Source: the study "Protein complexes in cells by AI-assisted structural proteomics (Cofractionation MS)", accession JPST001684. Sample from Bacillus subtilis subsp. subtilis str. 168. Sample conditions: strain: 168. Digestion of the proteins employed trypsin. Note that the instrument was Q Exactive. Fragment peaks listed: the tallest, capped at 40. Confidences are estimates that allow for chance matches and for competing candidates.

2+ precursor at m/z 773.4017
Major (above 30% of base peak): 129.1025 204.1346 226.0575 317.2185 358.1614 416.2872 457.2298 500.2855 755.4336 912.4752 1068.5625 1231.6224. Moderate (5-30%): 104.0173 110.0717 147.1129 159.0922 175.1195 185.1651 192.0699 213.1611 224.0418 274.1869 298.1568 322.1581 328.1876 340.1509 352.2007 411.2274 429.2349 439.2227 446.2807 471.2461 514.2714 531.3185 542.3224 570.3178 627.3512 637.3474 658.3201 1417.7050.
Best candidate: KWYGVQFHPEVR
Confidence: high
Elemental formula: C74H104N20O17 | Error: +0.0 ppm | Explained intensity: 26% | Bonds covered: 8 of 11 | From protein: GMP synthase [glutamine-hydrolyzing] (guaA, P29727) | Measured neutral mass: 1544.789 Da | Stretches of unproven order: G4-V5, Q6-F7, P9-E10
Ion assignments: y1 at 175.12; y2 at 274.19; y4 at 500.29; y5 at 637.35; y7 at 912.48; y9 at 1068.56; y10 at 1231.62; y11 at 1417.71; b2-NH3 at 298.16; H immonium at 110.07; W immonium at 159.09